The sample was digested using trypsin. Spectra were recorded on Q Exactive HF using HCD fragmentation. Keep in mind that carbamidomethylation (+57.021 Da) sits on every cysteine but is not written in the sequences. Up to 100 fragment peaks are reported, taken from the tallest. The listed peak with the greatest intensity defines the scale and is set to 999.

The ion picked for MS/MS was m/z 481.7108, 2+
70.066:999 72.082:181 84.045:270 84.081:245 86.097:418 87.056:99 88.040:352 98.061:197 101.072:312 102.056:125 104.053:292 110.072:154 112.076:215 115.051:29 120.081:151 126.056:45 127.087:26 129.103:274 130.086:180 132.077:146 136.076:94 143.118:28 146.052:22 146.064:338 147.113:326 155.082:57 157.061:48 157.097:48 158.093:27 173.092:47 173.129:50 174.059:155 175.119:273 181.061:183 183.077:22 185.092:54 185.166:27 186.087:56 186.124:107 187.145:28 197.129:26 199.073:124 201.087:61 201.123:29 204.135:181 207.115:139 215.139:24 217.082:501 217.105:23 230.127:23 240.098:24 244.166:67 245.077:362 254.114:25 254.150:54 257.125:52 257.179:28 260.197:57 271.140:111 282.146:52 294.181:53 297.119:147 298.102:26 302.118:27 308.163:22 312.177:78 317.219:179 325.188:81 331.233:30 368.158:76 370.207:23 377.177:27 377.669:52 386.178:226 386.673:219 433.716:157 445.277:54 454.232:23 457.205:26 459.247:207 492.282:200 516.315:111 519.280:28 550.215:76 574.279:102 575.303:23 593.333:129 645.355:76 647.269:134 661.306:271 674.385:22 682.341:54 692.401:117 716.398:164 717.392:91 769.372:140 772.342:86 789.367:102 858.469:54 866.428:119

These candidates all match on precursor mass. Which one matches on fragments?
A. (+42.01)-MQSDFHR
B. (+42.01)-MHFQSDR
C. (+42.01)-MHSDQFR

Candidate A.

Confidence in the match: 99%
Ion assignments:
175.119	y(1)
312.177	y(2)
459.247	y(3)
574.279	y(4)
661.306	y(5)
789.367	y(6)
174.059	b(1)
302.118	b(2)
158.093	y(1)-NH3
772.342	y(6)-NH3
386.178	y(6)-H2O(2+)
386.673	y(6)-NH3(2+)
146.064	a(1)
84.045	imm Q-NH3
88.040	imm D
101.072	imm Q
104.053	imm M
110.072	imm H
120.081	imm F